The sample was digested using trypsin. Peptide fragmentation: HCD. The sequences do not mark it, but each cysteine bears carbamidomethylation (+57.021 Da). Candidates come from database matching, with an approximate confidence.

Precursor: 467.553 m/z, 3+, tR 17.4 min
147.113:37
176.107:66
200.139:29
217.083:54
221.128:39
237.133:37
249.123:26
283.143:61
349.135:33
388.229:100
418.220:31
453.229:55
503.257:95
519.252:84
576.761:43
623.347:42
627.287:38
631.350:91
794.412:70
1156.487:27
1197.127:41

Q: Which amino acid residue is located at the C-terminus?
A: R (arginine).

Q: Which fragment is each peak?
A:
| m/z | ion |
|---|---|
| 388.229 | y4 |
| 503.257 | y5 |
| 631.350 | y6 |
| 794.412 | y7 |
| 519.252 | y9²⁺ |
| 576.761 | y10²⁺ |
| 627.287 | y11²⁺ |
| 249.123 | b2 |
| 453.229 | y8-NH3²⁺ |
| 221.128 | a2 |
| 217.083 | int(TD) |

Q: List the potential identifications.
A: FTDDQYKDAAAR, 0.99